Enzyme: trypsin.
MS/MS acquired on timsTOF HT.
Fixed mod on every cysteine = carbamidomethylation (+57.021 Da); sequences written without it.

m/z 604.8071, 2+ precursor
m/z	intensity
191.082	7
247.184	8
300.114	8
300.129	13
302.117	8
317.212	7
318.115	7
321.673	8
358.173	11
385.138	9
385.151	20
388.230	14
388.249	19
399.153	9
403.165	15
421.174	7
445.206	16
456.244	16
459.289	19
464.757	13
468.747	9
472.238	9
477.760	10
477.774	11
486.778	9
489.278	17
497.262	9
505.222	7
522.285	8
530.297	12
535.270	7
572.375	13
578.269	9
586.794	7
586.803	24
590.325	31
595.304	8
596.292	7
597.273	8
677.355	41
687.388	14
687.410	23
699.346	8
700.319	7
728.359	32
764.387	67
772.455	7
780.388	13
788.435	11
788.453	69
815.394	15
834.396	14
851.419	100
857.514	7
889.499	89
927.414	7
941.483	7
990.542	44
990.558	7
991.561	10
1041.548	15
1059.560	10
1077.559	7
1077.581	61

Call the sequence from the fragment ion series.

Charge 2+ and m/z 604.8071 put the neutral mass of the precursor at 1207.600 Da.

Reading from the C-terminal end, the y series starts at water plus a proton (19.018):
y 317.212: +298.194 = an unassigned stretch
y 388.249: +71.037 = A
y 459.289: +71.040 = A
y 572.375: +113.086 = L/I
y 687.410: +115.035 = D
y 788.453: +101.043 = T
y 889.499: +101.046 = T
y 990.542: +101.043 = T
y 1077.581: +87.039 = S
Remainder from the last y ion to MH+: 131.03 = M

That gives MSTTTDLAA[298.194 Da]; these steps do not settle the rest. Mass does not tell L from I, so L stands for either.

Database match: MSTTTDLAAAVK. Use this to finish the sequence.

298.194 Da is AVK, whose residues add up to 298.200.
Calculated mass 1207.612 Da; observed 1207.600 Da.

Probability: 0.99
Peak identities: {"191.082": "a2", "302.117": "b3-H2O", "317.212": "y3", "388.249": "y4", "403.165": "b4-H2O", "421.174": "b4", "459.289": "y5", "486.778": "y10-H2O++", "530.297": "y11-H2O++", "572.375": "y6", "596.292": "prec-NH3++", "687.410": "y7", "788.453": "y8", "889.499": "y9", "990.542": "y10", "1059.560": "y11-H2O", "1077.581": "y11"}